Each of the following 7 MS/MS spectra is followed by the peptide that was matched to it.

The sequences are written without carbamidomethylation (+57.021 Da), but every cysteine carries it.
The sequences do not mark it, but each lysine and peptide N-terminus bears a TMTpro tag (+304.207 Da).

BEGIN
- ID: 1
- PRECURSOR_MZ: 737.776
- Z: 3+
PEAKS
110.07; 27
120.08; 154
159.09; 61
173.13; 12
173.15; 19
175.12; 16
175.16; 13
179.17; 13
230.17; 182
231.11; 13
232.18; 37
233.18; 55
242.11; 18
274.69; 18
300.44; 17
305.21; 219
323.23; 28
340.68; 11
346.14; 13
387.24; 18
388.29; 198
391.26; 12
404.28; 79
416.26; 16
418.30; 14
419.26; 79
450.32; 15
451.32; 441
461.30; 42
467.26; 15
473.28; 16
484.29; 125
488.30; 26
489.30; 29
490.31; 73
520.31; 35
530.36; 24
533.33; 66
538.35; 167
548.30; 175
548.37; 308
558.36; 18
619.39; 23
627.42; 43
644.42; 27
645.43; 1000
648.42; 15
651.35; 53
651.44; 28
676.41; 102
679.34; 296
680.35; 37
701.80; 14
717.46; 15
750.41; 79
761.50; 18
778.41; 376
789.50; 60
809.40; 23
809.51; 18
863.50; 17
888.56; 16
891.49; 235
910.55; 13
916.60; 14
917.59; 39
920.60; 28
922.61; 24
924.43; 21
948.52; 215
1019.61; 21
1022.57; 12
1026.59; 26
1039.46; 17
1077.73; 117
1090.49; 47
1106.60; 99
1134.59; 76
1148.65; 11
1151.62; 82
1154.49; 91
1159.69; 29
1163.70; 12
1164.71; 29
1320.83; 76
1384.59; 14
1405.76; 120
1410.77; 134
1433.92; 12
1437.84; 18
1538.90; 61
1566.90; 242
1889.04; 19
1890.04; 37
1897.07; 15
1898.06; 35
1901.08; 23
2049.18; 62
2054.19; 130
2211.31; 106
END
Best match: NEMVIGWKPPK
P(correct): 99%
Calculated mass: 2210.3067 Da
Protein: Myomesin-3 (MYOM3, Q5VTT5)
Fragment ions:
- 159.09: W immonium
- 274.69: y2 2+
- 305.21: tag ion
- 391.26: a1
- 419.26: b1
- 451.32: y1
- 520.31: a2
- 530.36: y2-H2O
- 548.30: b2
- 548.37: y2
- 619.39: internal-WK
- 627.42: y3-H2O
- 645.43: y3
- 651.35: a3
- 676.41: internal-GWK
- 679.34: b3
- 717.46: y7 2+
- 750.41: a4
- 778.41: b4
- 789.50: internal-IGWK
- 863.50: a5
- 891.49: b5
- 948.52: b6
- 1077.73: y4
- 1106.60: a7
- 1134.59: b7
- 1320.83: y6
- 1433.92: y7
- 1538.90: a8
- 1566.90: b8
- 2211.31: prec

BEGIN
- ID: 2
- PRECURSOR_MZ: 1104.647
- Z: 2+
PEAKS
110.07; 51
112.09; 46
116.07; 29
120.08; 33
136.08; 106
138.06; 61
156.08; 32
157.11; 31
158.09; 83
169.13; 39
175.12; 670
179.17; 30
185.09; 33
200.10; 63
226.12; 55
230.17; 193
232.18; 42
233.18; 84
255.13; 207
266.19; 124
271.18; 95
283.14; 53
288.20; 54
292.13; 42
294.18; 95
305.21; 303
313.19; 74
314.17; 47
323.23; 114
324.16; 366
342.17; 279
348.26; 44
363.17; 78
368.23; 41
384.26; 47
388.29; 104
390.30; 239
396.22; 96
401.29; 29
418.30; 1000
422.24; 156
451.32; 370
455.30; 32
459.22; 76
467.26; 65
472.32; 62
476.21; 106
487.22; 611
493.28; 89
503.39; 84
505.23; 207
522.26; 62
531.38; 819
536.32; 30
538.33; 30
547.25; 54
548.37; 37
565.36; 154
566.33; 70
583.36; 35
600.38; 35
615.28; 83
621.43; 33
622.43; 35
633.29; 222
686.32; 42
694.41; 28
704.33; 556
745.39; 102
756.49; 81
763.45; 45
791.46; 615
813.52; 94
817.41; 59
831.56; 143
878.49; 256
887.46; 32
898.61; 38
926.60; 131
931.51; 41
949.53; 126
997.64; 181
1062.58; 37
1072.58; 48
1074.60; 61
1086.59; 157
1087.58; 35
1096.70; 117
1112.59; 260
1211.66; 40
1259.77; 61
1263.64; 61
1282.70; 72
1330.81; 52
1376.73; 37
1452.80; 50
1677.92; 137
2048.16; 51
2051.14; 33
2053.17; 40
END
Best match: LLPQGLAVYASPENK
P(correct): 99%
Calculated mass: 2207.2811 Da
Protein: Large ribosomal subunit protein bL9m (MRPL9, Q9BYD2)
Fragment ions:
- 136.08: Y immonium
- 185.09: internal-SP
- 226.12: internal-PQ
- 283.14: internal-PQG
- 305.21: tag ion
- 390.30: a1
- 396.22: internal-LPQG
- 418.30: b1
- 451.32: y1
- 467.26: internal-PQGLA
- 503.39: a2
- 531.38: b2
- 565.36: y2
- 566.33: internal-PQGLAV
- 694.41: y3
- 756.49: b4
- 791.46: y4
- 813.52: b5
- 878.49: y5
- 898.61: a6
- 926.60: b6
- 931.51: y6-H2O
- 949.53: y6
- 997.64: b7
- 1096.70: b8
- 1112.59: y7
- 1211.66: y8
- 1259.77: b9
- 1282.70: y9
- 1330.81: b10
- 1452.80: y11
- 1677.92: y13

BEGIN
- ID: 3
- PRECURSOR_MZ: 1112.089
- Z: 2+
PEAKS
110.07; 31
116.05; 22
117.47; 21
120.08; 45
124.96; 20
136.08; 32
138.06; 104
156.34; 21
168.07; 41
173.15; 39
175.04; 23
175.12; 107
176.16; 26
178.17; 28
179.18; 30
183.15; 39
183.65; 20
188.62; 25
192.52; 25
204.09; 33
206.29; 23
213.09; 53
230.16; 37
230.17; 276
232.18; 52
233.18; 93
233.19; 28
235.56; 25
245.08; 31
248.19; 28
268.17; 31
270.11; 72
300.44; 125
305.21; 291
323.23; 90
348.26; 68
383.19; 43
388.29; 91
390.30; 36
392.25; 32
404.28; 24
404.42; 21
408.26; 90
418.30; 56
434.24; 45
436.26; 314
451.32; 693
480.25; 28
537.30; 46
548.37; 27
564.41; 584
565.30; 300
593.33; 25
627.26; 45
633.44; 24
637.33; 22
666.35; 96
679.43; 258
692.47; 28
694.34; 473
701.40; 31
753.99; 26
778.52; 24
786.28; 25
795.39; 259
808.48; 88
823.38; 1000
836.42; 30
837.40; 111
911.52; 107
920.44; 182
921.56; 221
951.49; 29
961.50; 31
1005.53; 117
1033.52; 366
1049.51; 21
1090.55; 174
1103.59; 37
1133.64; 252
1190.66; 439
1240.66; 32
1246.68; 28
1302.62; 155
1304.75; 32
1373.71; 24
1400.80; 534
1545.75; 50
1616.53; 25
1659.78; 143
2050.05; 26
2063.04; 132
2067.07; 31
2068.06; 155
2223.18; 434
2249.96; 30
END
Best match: MEEEPLGPDLEDLK
P(correct): 99%
Calculated mass: 2222.1637 Da
Protein: Dystrophin (DMD, P11532)
Fragment ions:
- 213.09: internal-PD
- 245.08: internal-ED
- 268.17: internal-PLG
- 270.11: internal-GPD
- 305.21: tag ion
- 383.19: internal-LGPD
- 408.26: a1
- 436.26: b1
- 451.32: y1
- 480.25: internal-PLGPD
- 537.30: a2
- 564.41: y2
- 565.30: b2
- 593.33: internal-PLGPDL
- 666.35: a3
- 679.43: y3
- 694.34: b3
- 795.39: a4
- 808.48: y4
- 823.38: b4
- 920.44: b5
- 921.56: y5
- 1005.53: a6
- 1033.52: b6
- 1090.55: b7
- 1103.59: prec-NH3 2+
- 1133.64: y7
- 1190.66: y8
- 1302.62: b9
- 1400.80: y10
- 1659.78: b12
- 2223.18: prec

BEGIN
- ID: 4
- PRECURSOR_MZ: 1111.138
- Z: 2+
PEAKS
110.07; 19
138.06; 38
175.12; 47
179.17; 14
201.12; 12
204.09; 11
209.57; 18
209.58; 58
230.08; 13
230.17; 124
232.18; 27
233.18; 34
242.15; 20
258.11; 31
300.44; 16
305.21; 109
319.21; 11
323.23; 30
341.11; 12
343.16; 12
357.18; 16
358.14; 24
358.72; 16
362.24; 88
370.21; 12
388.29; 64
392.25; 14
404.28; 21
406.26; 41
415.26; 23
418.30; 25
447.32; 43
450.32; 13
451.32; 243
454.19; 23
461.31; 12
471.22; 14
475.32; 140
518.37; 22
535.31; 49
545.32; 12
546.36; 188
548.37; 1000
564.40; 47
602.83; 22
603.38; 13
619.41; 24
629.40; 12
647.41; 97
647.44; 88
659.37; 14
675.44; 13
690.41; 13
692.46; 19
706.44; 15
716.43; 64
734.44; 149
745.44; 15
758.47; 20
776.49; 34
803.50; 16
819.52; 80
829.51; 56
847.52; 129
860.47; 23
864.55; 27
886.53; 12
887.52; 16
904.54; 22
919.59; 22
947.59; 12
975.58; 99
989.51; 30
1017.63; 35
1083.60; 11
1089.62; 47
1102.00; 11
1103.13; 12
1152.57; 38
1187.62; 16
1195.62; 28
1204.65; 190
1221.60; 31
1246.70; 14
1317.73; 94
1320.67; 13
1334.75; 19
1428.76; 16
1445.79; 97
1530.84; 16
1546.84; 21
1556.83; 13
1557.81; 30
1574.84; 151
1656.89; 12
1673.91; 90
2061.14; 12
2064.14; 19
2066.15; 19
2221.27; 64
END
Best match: GLATSLQNDLQEVPK
P(correct): 99%
Calculated mass: 2220.2611 Da
Protein: Spartin (SPART, Q8N0X7)
Fragment ions:
- 201.12: internal-SL
- 230.08: internal-ND
- 242.15: internal-LQ
- 258.11: internal-QE
- 305.21: tag ion
- 343.16: internal-NDL
- 357.18: internal-DLQ
- 358.14: internal-QND
- 362.24: b1
- 447.32: a2
- 451.32: y1
- 471.22: internal-LQND
- 475.32: b2
- 518.37: a3
- 546.36: b3
- 548.37: y2
- 619.41: a4
- 629.40: b4-H2O
- 647.41: b4
- 647.44: y3
- 706.44: a5
- 716.43: b5-H2O
- 734.44: b5
- 758.47: y4-H2O
- 776.49: y4
- 819.52: a6
- 829.51: b6-H2O
- 847.52: b6
- 886.53: y5-H2O
- 887.52: y5-NH3
- 904.54: y5
- 947.59: a7
- 975.58: b7
- 1017.63: y6
- 1089.62: b8
- 1187.62: b9-NH3
- 1204.65: b9
- 1246.70: y8
- 1317.73: b10
- 1428.76: b11-NH3
- 1445.79: b11
- 1546.84: a12
- 1556.83: b12-H2O
- 1557.81: b12-NH3
- 1574.84: b12
- 1656.89: b13-NH3
- 1673.91: b13
- 2221.27: prec

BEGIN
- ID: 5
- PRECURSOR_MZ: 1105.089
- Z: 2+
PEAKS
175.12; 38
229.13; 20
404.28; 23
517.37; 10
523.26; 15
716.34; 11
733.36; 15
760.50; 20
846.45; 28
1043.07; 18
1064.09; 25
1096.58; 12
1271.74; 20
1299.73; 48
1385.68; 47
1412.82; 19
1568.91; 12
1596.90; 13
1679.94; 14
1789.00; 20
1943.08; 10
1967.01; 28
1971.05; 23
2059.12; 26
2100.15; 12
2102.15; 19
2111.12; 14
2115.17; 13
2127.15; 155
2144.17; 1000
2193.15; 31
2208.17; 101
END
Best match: VLSRPNAQELPSM(ox)YQR
P(correct): 90%
Calculated mass: 2208.1646 Da
Protein: Prohibitin-2 (PHB2, Q99623)
Fragment ions:
- 175.12: y1
- 404.28: b1
- 517.37: b2
- 716.34: y12-H2O 2+
- 733.36: y6-CH4SO
- 760.50: b4
- 846.45: y7-CH4SO
- 1096.58: prec-NH3 2+
- 1271.74: a9
- 1299.73: b9
- 1385.68: y12-CH4SO
- 1412.82: b10
- 1568.91: a12
- 1596.90: b12
- 1679.94: b13-CH4SO
- 1971.05: b15-CH4SO

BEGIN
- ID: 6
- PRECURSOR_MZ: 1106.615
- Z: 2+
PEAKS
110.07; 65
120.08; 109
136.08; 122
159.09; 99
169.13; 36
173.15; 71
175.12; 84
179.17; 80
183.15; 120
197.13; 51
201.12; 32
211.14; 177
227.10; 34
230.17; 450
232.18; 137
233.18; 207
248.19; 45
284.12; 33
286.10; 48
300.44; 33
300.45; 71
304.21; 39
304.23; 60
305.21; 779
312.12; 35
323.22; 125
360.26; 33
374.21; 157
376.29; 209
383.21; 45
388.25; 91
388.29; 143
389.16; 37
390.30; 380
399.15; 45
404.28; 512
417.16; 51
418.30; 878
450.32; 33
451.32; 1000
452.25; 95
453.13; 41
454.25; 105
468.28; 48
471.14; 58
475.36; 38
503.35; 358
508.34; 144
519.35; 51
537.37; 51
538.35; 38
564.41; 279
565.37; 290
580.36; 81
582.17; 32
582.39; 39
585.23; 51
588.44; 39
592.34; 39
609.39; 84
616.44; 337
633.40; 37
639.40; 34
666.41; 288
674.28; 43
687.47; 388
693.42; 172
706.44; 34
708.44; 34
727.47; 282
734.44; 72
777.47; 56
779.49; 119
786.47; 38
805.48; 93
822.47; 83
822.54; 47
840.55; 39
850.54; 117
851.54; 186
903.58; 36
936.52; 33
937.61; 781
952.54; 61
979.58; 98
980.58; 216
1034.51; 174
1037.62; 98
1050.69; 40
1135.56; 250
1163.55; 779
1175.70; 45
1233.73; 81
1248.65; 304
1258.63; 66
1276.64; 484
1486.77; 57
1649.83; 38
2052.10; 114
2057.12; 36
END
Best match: LTSQAFIETMFTSK
P(correct): 99%
Calculated mass: 2211.2106 Da
Protein: Xaa-Pro aminopeptidase 3 (XPNPEP3, Q9NQH7)
Fragment ions:
- 120.08: F immonium
- 305.21: tag ion
- 390.30: a1
- 418.30: b1
- 451.32: y1
- 519.35: b2
- 538.35: y2
- 639.40: y3
- 734.44: b4
- 786.47: y4
- 805.48: b5
- 952.54: b6

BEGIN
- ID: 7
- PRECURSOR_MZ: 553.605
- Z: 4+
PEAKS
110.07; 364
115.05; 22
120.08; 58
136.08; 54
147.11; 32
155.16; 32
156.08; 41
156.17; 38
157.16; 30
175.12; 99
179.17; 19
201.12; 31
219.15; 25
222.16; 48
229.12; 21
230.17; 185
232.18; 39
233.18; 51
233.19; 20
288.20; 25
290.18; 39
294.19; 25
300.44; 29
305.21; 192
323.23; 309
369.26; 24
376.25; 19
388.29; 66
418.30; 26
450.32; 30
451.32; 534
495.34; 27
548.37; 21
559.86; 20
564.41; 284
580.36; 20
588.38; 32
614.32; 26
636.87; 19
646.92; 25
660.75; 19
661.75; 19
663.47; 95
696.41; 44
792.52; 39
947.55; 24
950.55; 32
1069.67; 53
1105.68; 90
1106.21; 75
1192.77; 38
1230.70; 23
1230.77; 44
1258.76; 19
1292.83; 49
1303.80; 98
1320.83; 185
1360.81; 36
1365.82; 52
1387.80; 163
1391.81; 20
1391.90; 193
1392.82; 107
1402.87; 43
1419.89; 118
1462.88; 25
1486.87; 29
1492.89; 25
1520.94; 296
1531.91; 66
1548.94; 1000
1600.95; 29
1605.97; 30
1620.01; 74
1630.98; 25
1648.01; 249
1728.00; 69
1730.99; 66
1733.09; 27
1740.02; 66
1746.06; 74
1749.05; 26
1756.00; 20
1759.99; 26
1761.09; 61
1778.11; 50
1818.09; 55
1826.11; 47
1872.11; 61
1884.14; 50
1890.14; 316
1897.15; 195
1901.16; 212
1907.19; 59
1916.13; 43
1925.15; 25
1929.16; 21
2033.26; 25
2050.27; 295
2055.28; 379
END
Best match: KIREGQVEVLK
P(correct): 99%
Calculated mass: 2210.3932 Da
Protein: Caveolae-associated protein 1 (CAVIN1, Q6NZI2)
Fragment ions:
- 305.21: tag ion
- 369.26: b1 2+
- 451.32: y1
- 495.34: b3-NH3 2+
- 559.86: b4-NH3 2+
- 564.41: y2
- 588.38: b5-NH3 2+
- 663.47: y3
- 792.52: y4
- 1106.21: prec 2+
- 1192.77: b5
- 1292.83: a6
- 1303.80: b6-NH3
- 1320.83: b6
- 1391.90: a7
- 1402.87: b7-NH3
- 1419.89: b7
- 1520.94: a8
- 1531.91: b8-NH3
- 1548.94: b8
- 1620.01: a9
- 1630.98: b9-NH3
- 1648.01: b9
- 1733.09: a10
- 1761.09: b10

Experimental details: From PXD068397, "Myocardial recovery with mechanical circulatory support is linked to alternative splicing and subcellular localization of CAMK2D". The biological material was derived from Homo sapiens. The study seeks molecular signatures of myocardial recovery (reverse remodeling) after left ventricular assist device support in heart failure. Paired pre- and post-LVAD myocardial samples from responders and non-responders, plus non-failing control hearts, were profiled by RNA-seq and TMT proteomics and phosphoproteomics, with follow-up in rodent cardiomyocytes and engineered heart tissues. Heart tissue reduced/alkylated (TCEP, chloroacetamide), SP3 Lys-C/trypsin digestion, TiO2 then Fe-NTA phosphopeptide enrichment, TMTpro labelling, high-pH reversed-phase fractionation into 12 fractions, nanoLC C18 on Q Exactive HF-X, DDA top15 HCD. The sample was digested using trypsin. Note that the instrument was Q Exactive HF-X. Note that fragments of known charge are reported as if singly charged.